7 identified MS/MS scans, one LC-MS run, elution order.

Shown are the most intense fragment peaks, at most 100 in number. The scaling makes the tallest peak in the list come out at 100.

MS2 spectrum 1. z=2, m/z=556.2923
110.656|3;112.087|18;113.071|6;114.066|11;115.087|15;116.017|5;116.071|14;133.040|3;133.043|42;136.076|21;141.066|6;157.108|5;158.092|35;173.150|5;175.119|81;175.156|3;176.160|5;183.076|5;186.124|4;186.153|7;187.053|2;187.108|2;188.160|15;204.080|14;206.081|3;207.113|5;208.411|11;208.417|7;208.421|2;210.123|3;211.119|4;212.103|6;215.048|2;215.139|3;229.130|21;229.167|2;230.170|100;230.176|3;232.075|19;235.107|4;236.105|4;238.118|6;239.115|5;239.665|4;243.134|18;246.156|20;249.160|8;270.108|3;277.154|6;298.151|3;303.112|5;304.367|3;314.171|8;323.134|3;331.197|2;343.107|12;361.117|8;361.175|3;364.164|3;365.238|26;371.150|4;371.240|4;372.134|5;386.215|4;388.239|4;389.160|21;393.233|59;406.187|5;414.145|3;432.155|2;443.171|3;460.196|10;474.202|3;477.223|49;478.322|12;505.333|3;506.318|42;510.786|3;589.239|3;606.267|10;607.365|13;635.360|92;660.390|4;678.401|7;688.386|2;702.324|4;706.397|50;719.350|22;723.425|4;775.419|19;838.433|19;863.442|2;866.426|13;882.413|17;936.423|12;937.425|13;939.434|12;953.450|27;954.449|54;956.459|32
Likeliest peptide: [+229.1629]-YIEAC[+57.0215]AR
Match confidence: confident, 99%
Residues whose order the peaks leave open: none
Assignments:
| m/z | ion |
|---|---|
| 112.087 | immonium R-NH3 |
| 133.043 | immonium C(cam) |
| 136.076 | immonium Y |
| 157.108 | y1-H2O |
| 158.092 | y1-NH3 |
| 175.119 | y1 |
| 204.080 | int AC[+57.0215]-CO |
| 215.139 | int IE-CO |
| 229.130 | y2-NH3 |
| 230.170 | intact tag |
| 232.075 | int AC[+57.0215] |
| 239.115 | y4++ |
| 243.134 | int IE |
| 246.156 | y2 |
| 303.112 | int AC[+57.0215]A |
| 314.171 | int IEA |
| 343.107 | int EAC[+57.0215]-H2O |
| 361.117 | int EAC[+57.0215] |
| 365.238 | a1 |
| 389.160 | y3-NH3 |
| 393.233 | b1 |
| 406.187 | y3 |
| 432.155 | int EAC[+57.0215]A |
| 460.196 | y4-NH3 |
| 474.202 | int IEAC[+57.0215] |
| 477.223 | y4 |
| 478.322 | a2 |
| 506.318 | b2 |
| 589.239 | y5-NH3 |
| 606.267 | y5 |
| 607.365 | a3 |
| 635.360 | b3 |
| 678.401 | a4 |
| 688.386 | b4-H2O |
| 702.324 | y6-NH3 |
| 706.397 | b4 |
| 719.350 | y6 |
| 838.433 | a5 |
| 866.426 | b5 |

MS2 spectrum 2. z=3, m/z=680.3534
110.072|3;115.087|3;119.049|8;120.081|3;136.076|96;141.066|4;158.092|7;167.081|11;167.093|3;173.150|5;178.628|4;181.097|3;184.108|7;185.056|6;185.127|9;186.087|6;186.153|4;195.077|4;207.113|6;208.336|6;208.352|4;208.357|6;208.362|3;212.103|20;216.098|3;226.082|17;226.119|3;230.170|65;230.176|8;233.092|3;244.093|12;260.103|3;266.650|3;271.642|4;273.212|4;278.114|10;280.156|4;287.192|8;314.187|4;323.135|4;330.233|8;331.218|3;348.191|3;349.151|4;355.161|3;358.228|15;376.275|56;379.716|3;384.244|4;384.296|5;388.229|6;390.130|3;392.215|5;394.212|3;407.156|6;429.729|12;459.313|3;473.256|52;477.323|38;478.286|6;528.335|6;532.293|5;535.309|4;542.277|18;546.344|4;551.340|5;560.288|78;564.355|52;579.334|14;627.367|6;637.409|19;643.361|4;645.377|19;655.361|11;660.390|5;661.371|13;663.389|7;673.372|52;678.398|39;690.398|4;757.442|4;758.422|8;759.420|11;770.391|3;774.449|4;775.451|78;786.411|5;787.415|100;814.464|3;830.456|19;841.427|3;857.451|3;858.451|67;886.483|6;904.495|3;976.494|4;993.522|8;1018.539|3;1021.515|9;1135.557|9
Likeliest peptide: [+229.1629]-QDSINAYNEPNSTK[+229.1629]
Match confidence: confident, 99%
Residues whose order the peaks leave open: none
Assignments:
| m/z | ion |
|---|---|
| 136.076 | immonium Y |
| 158.092 | int NA-CO |
| 184.108 | int PN-CO |
| 186.087 | int NA |
| 212.103 | int PN |
| 216.098 | int NE-CO |
| 226.082 | int NE-H2O |
| 230.170 | intact tag |
| 244.093 | int NE |
| 278.114 | int YN |
| 330.233 | a1 |
| 349.151 | int NAY |
| 358.228 | b1 |
| 376.275 | y1 |
| 379.716 | y5-NH3++ |
| 388.229 | y5++ |
| 407.156 | int YNE |
| 459.313 | y2-H2O |
| 473.256 | b2 |
| 477.323 | y2 |
| 532.293 | a3 |
| 542.277 | b3-H2O |
| 546.344 | y3-H2O |
| 560.288 | b3 |
| 564.355 | y3 |
| 645.377 | a4 |
| 655.361 | b4-H2O |
| 660.390 | y4-H2O |
| 661.371 | y4-NH3 |
| 673.372 | b4 |
| 678.398 | y4 |
| 757.442 | y5-H2O |
| 758.422 | y5-NH3 |
| 759.420 | a5 |
| 770.391 | b5-NH3 |
| 775.451 | y5 |
| 787.415 | b5 |
| 830.456 | a6 |
| 858.451 | b6 |
| 886.483 | y6-H2O |
| 904.495 | y6 |
| 993.522 | a7 |
| 1018.539 | y7 |
| 1021.515 | b7 |
| 1135.557 | b8 |

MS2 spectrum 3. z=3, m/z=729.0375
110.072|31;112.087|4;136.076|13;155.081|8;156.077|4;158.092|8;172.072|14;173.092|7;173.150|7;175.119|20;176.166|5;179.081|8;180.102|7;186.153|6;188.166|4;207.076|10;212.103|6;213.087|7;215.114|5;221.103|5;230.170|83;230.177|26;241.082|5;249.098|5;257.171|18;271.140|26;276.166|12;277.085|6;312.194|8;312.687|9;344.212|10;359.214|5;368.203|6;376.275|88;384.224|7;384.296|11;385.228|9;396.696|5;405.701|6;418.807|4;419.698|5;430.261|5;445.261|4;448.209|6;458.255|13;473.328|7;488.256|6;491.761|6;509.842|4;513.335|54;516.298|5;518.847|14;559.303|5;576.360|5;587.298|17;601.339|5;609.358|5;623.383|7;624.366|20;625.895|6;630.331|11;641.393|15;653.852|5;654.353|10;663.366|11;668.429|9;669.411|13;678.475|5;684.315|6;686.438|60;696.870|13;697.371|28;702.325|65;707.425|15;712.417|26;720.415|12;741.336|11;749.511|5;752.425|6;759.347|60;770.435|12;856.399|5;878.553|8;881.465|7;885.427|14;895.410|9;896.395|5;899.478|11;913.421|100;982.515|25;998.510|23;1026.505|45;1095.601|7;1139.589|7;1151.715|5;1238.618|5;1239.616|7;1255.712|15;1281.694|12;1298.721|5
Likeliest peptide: [+229.1629]-NNEDGPGLIM[+15.9949]EEQHK[+229.1629]
Match confidence: confident, 99%
Residues whose order the peaks leave open: none
Assignments:
| m/z | ion |
|---|---|
| 110.072 | immonium H |
| 155.081 | int GP |
| 212.103 | int GPG |
| 230.170 | intact tag |
| 257.171 | y2++ |
| 277.085 | int M[+15.9949]E |
| 312.687 | y3-NH3++ |
| 344.212 | b1 |
| 376.275 | y1 |
| 430.261 | a2 |
| 458.255 | b2 |
| 513.335 | y2 |
| 559.303 | a3 |
| 587.298 | b3 |
| 623.383 | y3-H2O |
| 624.366 | y3-NH3 |
| 641.393 | y3 |
| 684.315 | b4-H2O |
| 702.325 | b4 |
| 741.336 | b5-H2O |
| 752.425 | y4-H2O |
| 759.347 | b5 |
| 770.435 | y4 |
| 856.399 | b6 |
| 881.465 | y5-H2O |
| 885.427 | a7 |
| 895.410 | b7-H2O |
| 896.395 | b7-NH3 |
| 899.478 | y5 |
| 913.421 | b7 |
| 982.515 | y6-CH4SO |
| 998.510 | a8 |
| 1026.505 | b8 |
| 1095.601 | y7-CH4SO |
| 1139.589 | b9 |

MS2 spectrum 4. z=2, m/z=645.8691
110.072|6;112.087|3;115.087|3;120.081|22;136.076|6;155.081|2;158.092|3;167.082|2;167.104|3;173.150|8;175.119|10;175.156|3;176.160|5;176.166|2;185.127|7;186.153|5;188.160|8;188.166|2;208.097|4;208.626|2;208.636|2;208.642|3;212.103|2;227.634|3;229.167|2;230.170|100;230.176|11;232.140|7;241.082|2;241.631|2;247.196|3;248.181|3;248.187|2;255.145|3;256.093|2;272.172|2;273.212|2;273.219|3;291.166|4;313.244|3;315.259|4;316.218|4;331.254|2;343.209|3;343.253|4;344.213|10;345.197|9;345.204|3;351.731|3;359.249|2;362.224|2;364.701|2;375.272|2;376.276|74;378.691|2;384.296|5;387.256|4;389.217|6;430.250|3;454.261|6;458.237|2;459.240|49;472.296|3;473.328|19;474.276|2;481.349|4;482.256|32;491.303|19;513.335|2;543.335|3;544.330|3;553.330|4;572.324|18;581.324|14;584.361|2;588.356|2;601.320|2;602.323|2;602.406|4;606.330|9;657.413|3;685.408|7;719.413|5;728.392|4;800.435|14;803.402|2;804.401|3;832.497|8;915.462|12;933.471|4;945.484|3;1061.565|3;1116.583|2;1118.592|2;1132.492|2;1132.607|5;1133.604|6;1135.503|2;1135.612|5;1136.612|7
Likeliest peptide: [+229.1629]-NDLIDDK[+229.1629]
Match confidence: confident, 99%
Residues whose order the peaks leave open: none
Assignments:
| m/z | ion |
|---|---|
| 230.170 | intact tag |
| 316.218 | a1 |
| 344.213 | b1 |
| 359.249 | y1-NH3 |
| 376.276 | y1 |
| 459.240 | b2 |
| 474.276 | y2-NH3 |
| 491.303 | y2 |
| 544.330 | a3 |
| 572.324 | b3 |
| 606.330 | y3 |
| 657.413 | a4 |
| 685.408 | b4 |
| 719.413 | y4 |
| 800.435 | b5 |
| 832.497 | y5 |
| 915.462 | b6 |

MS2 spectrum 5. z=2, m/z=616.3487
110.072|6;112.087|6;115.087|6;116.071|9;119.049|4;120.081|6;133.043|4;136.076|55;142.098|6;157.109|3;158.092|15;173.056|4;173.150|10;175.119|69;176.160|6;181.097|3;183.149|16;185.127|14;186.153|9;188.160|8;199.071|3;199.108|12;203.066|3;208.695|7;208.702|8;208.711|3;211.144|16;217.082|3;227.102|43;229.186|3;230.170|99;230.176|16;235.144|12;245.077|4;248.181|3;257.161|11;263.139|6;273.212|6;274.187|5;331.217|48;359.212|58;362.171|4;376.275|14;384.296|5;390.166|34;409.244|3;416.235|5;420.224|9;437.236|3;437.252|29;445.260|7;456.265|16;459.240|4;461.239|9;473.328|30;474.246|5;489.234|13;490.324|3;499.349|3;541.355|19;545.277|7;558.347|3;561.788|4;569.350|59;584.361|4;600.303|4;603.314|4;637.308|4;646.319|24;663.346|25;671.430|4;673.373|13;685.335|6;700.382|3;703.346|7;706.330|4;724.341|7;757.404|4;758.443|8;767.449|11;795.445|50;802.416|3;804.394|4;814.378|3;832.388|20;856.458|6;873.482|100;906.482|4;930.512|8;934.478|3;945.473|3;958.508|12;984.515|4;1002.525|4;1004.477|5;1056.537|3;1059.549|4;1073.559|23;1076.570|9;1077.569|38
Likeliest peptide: [+229.1629]-EPLPEYVR
Match confidence: confident, 99%
Residues whose order the peaks leave open: P4-E5
Assignments:
| m/z | ion |
|---|---|
| 112.087 | immonium R-NH3 |
| 136.076 | immonium Y |
| 157.109 | y1-H2O |
| 158.092 | y1-NH3 |
| 175.119 | y1 |
| 183.149 | int PL-CO |
| 199.108 | int PE-CO |
| 211.144 | int PL |
| 227.102 | int PE |
| 230.170 | intact tag |
| 235.144 | int YV-CO |
| 257.161 | y2-NH3 |
| 263.139 | int YV |
| 274.187 | y2 |
| 331.217 | a1 |
| 359.212 | b1 |
| 390.166 | int PEY |
| 420.224 | y3-NH3 |
| 437.236 | int PLPE |
| 437.252 | y3 |
| 456.265 | b2 |
| 489.234 | int PEYV |
| 541.355 | a3 |
| 569.350 | b3 |
| 600.303 | int PLPEY |
| 646.319 | y5-NH3 |
| 663.346 | y5 |
| 767.449 | a5 |
| 795.445 | b5 |
| 856.458 | y7-NH3 |
| 873.482 | y7 |
| 930.512 | a6 |
| 958.508 | b6 |
Likely co-fragmented peptide: [+229.1629]-ADEASELAC[+57.0215]PTPK[+229.1629] (3+, m/z 616.33): y1 376.275, b2 416.235, y2 473.328, b3 545.277, y4 671.430, b5 703.346, b6 832.388, b7 945.473

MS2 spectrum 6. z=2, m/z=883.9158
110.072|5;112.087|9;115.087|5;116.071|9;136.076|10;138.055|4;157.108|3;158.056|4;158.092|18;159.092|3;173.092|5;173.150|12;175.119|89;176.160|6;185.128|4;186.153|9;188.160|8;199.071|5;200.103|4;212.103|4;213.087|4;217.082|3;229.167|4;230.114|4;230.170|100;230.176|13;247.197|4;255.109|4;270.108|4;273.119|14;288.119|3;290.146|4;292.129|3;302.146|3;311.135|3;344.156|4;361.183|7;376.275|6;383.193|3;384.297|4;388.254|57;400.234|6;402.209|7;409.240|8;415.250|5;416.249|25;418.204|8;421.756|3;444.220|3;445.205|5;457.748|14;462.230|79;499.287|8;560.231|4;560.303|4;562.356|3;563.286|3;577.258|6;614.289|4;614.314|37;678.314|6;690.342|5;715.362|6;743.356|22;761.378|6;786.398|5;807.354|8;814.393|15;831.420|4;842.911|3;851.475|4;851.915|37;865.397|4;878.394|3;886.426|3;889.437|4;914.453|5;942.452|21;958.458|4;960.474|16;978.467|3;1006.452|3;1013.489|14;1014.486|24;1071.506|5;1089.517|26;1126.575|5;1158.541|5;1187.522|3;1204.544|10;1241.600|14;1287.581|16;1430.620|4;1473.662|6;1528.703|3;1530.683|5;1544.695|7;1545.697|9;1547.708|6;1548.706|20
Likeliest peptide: [+229.1629]-WM[+15.9949]DEAQALDTADR
Match confidence: confident, 99%
Residues whose order the peaks leave open: none
Assignments:
| m/z | ion |
|---|---|
| 112.087 | immonium R-NH3 |
| 157.108 | y1-H2O |
| 158.092 | y1-NH3 |
| 159.092 | immonium W |
| 173.092 | int TA |
| 175.119 | y1 |
| 185.128 | int AL |
| 199.071 | int DT-H2O |
| 200.103 | int AQ |
| 217.082 | int DT |
| 230.170 | intact tag |
| 270.108 | int DTA-H2O |
| 273.119 | y2-NH3 |
| 288.119 | int DTA |
| 290.146 | y2 |
| 344.156 | y3-NH3 |
| 361.183 | y3 |
| 388.254 | a1 |
| 416.249 | b1 |
| 444.220 | y4-H2O |
| 445.205 | y4-NH3 |
| 462.230 | y4 |
| 499.287 | b2-CH4SO |
| 560.231 | y5-NH3 |
| 563.286 | b2 |
| 577.258 | y5 |
| 614.314 | b3-CH4SO |
| 678.314 | b3 |
| 690.342 | y6 |
| 743.356 | b4-CH4SO |
| 761.378 | y7 |
| 807.354 | b4 |
| 814.393 | b5-CH4SO |
| 851.915 | prec-CH4SO++ |
| 878.394 | b5 |
| 889.437 | y8 |
| 942.452 | b6-CH4SO |
| 960.474 | y9 |
| 1006.452 | b6 |
| 1013.489 | b7-CH4SO |
| 1071.506 | y10-H2O |
| 1089.517 | y10 |
| 1126.575 | b8-CH4SO |
| 1187.522 | y11-NH3 |
| 1204.544 | y11 |
| 1241.600 | b9-CH4SO |
| 1287.581 | b9-H2O |
| 1528.703 | b12-CH4SO |

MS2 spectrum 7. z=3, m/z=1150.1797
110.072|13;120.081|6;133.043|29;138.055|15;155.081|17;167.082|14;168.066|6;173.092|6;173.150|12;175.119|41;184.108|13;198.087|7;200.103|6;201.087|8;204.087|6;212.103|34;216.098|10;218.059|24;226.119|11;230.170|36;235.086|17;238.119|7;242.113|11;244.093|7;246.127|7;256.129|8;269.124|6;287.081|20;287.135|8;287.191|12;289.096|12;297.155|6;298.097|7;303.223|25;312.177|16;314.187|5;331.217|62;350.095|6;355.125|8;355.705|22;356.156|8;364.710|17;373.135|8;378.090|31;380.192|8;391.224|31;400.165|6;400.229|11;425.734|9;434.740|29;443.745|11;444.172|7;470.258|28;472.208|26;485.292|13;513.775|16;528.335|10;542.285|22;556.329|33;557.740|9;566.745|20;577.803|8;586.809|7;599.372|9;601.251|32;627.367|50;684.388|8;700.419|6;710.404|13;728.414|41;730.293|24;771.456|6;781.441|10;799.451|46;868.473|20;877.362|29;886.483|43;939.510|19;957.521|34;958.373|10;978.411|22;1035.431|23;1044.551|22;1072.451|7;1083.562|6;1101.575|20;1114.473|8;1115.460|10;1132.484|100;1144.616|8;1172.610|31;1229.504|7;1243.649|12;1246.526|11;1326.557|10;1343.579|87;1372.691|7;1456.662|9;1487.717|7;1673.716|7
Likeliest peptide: [+229.1629]-TPGAATASASGAAEDGAC[+57.0215]GC[+57.0215]LPNPGTFEEC[+57.0215]HR
Match confidence: confident, 99%
Residues whose order the peaks leave open: P2-G3, G16-C18, G19-C20
Assignments:
| m/z | ion |
|---|---|
| 110.072 | immonium H |
| 120.081 | immonium F |
| 133.043 | immonium C(cam) |
| 155.081 | int PG |
| 173.092 | int AT |
| 175.119 | y1 |
| 184.108 | int PN-CO |
| 198.087 | int ASG-H2O |
| 200.103 | int GAA |
| 201.087 | int AE |
| 212.103 | int PN |
| 216.098 | int ASG |
| 218.059 | int C[+57.0215]G |
| 226.119 | int PGA |
| 230.170 | intact tag |
| 238.119 | int PGT-H2O |
| 244.093 | int DGA |
| 256.129 | int PGT |
| 269.124 | int NPG |
| 287.135 | int ASGA |
| 289.096 | int GAC[+57.0215] |
| 297.155 | int PGAA |
| 298.097 | int C[+57.0215]H |
| 303.223 | a1 |
| 312.177 | y2 |
| 331.217 | b1 |
| 373.135 | int AEDG |
| 378.090 | int C[+57.0215]GC[+57.0215] |
| 472.208 | y3 |
| 485.292 | b3 |
| 528.335 | a4 |
| 556.329 | b4 |
| 557.740 | y9-H2O++ |
| 566.745 | y9++ |
| 599.372 | a5 |
| 601.251 | y4 |
| 627.367 | b5 |
| 700.419 | a6 |
| 710.404 | b6-H2O |
| 728.414 | b6 |
| 730.293 | y5 |
| 771.456 | a7 |
| 781.441 | b7-H2O |
| 799.451 | b7 |
| 868.473 | b8-H2O |
| 877.362 | y6 |
| 886.483 | b8 |
| 939.510 | b9-H2O |
| 957.521 | b9 |
| 978.411 | y7 |
| 1035.431 | y8 |
| 1044.551 | b10 |
| 1083.562 | b11-H2O |
| 1101.575 | b11 |
| 1114.473 | y9-H2O |
| 1115.460 | y9-NH3 |
| 1132.484 | y9 |
| 1144.616 | a12 |
| 1172.610 | b12 |
| 1229.504 | y10-NH3 |
| 1243.649 | b13 |
| 1246.526 | y10 |
| 1326.557 | y11-NH3 |
| 1343.579 | y11 |
| 1372.691 | b14 |
| 1456.662 | y12 |
| 1487.717 | b15 |
| 1673.716 | y14 |

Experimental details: Sample: Homo sapiens. Sample details: run type: fraction series; material: cells; fraction: 2. Proteins were cut into peptides with trypsin. The peptide ions were fragmented by HCD; the mass spectrometer was Q Exactive HF.